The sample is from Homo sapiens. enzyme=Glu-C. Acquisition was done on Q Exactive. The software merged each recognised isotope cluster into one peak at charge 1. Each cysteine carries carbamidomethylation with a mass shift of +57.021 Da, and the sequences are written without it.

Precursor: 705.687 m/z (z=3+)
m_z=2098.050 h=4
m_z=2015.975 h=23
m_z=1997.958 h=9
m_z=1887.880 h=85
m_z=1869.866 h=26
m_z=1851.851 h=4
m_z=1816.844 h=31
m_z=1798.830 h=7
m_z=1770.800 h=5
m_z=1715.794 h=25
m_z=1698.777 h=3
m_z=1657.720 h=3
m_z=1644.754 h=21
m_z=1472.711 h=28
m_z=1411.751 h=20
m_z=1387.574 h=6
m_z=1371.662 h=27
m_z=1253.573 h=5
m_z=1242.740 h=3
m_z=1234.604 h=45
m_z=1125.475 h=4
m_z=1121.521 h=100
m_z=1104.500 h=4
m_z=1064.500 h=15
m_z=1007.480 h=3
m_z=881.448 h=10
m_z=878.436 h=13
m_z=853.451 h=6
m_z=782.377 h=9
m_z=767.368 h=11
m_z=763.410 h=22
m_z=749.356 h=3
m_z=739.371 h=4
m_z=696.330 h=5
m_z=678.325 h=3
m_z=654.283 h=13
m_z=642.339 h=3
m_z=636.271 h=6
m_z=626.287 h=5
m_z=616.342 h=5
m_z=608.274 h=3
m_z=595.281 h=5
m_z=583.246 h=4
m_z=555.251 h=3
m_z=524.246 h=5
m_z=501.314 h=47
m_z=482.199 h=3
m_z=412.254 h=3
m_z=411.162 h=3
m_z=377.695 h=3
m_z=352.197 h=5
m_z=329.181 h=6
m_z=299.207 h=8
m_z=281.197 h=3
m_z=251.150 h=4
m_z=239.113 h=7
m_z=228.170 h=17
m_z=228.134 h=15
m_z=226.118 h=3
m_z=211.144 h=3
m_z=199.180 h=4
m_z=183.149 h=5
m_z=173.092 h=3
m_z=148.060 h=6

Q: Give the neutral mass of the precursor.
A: The expression (m/z − 1.00728) × 3 evaluates to 2114.039 Da.

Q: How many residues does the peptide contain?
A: Length: 20 residues.

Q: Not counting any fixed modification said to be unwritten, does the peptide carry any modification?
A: No, none to report.

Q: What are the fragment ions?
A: 501.31 = y_4; 616.34 = y_5; 763.41 = y_6; 878.44 = y_7; 1007.48 = y_8; 1064.50 = y_9; 1121.52 = y_10; 1234.60 = y_11; 1371.66 = y_12; 1472.71 = y_13; 1644.75 = y_15; 1715.79 = y_16; 1816.84 = y_17; 1887.88 = y_18; 2015.98 = y_19; 228.17 = b_2; 299.21 = b_3; 881.45 = b_9; 1997.96 = b_19; 524.25 = y_9-NH3 2+; 1104.50 = y_10-NH3; 1698.78 = y_16-NH3; 1798.83 = y_17-H2O; 1869.87 = y_18-H2O; 211.14 = b_2-NH3; 281.20 = b_3-H2O; 853.45 = a_9; 173.09 = internal AT; 228.13 = internal LGG; 239.11 = internal TH; 251.15 = internal HL; 352.20 = internal THL; 411.16 = internal GDTH

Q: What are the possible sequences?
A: VKATAGDTHLGGEDFDNRLV
Match confidence: 0.99
Runners-up: none close

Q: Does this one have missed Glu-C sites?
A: Missed cleavage count: 1; located after E13.

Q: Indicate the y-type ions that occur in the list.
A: y4, y5, y6, y7, y8, y9, y10, y11, y12, y13, y15, y16, y17, y18 and y19.

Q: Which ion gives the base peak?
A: The ion y_10 accounts for m/z 1121.521: the last 10 residues (GGEDFDNRLV), charge 1+.

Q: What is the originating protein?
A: Heat shock 70 kDa protein 1-like (HSPA1L, P34931), residues 221 to 240 (not unique: other genes encoding it, 3).